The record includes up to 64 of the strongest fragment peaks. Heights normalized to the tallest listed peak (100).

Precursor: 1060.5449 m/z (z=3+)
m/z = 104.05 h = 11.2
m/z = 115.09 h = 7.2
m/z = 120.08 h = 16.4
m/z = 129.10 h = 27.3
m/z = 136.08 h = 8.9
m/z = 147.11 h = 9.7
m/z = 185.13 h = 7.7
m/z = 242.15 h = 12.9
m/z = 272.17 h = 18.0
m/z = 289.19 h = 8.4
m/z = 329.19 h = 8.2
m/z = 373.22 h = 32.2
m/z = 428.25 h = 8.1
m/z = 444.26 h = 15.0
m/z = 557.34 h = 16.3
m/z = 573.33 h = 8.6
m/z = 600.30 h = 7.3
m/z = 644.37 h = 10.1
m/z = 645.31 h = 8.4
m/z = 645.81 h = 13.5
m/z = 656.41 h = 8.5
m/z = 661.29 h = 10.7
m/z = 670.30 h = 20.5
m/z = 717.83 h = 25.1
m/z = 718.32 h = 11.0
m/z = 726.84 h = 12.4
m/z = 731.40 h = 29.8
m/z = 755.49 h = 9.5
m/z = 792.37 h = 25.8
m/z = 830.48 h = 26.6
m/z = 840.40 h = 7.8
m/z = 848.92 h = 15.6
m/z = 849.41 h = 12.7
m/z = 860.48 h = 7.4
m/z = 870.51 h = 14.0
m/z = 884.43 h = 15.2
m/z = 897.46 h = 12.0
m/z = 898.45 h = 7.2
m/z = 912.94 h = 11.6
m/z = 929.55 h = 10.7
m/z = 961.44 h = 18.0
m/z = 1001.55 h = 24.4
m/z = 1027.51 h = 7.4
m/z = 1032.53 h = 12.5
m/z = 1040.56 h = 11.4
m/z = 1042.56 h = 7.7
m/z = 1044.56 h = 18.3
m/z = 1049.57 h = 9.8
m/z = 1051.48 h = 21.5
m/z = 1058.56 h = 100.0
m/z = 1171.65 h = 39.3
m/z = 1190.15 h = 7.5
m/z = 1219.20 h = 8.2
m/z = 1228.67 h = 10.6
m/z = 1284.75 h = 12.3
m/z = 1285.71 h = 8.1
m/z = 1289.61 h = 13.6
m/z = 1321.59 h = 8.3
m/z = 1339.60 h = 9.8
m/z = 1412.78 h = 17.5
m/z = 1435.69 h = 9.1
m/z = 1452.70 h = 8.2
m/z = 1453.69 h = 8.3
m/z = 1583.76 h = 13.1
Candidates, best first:
1) LAYFGDGNNVSNSLMIAGAILGMDVVIATPR, almost certain
Theoretical neutral mass: 3178.6155 Da
Precursor error: -0.8 ppm
Explained intensity: 45%
Bond coverage: 17 of 30
Source protein: Ornithine carbamoyltransferase (argF, Q6LZS1)
Organism: Methanococcus maripaludis
Order taken from the database: L1-A2, Y3-G7, N8-V10, S11-S13, M15-A17, G18-A19, P30-R31
Assignments: 1058.56 y10, 1171.65 y11, 373.22 y3, 1001.55 y9, 1051.48 b10, 272.17 y2, 1412.78 y14, 120.08 imm. F, 557.34 y5, 444.26 y4, 870.51 y8, 242.15 IAG internal, 1284.75 y12, 1040.56 y10-H2O, 104.05 imm. M, 1228.67 y24++, 1339.60 b13, 755.49 y7, 136.08 imm. Y, 656.41 y6, 1321.59 b13-H2O, 1452.70 b14, 185.13 b2

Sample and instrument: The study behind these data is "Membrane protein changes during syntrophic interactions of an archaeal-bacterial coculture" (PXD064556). Species in the dataset: Nitratidesulfovibrio vulgaris str. Hildenborough and Methanococcus maripaludis S2. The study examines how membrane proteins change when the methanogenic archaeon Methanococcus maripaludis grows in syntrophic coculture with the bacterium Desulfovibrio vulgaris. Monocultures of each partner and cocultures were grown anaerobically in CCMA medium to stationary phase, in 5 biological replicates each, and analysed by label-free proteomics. Peptides were produced with trypsin as the protease. How were the spectra acquired? On Orbitrap Exploris 480, using HCD.